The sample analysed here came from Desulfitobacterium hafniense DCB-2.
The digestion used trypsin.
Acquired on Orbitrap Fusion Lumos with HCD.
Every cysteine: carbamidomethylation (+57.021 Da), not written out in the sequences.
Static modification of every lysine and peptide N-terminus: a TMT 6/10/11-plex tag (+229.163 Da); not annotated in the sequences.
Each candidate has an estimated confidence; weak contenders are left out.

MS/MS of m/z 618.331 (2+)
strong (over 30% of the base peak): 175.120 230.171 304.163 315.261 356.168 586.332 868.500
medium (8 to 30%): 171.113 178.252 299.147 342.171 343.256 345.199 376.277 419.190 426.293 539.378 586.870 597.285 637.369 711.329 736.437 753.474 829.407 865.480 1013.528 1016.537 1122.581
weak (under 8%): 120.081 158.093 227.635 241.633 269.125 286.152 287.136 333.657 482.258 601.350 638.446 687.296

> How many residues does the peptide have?
It has 8 residues.

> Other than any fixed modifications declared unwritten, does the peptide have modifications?
Yes, namely oxidation on M2.

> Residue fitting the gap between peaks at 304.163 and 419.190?
Peak-to-peak difference 115.027; matches aspartate (D), residue mass 115.027.

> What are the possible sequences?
{"IM[Oxidation]LVDDER": "99%"}

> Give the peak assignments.
175.120 is y1; 304.163 is y2; 419.190 is y3; 343.256 is b1; 158.093 is y1-NH3; 286.152 is y2-H2O; 287.136 is y2-NH3; 829.407 is y7-CH4SO; 426.293 is b2-CH4SO; 539.378 is b3-CH4SO; 638.446 is b4-CH4SO; 753.474 is b5-CH4SO; 868.500 is b6-CH4SO; 315.261 is a1; 586.332 is precursor-CH4SO++; 230.171 is intact tag

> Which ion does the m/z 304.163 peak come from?
The annotation at m/z 304.163 is y2, which stands for the last 2 residues (ER), charge 1+.

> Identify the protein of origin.
Stage 0 sporulation protein A homolog (Dhaf_0287, B8G0T6), residues 3 to 10.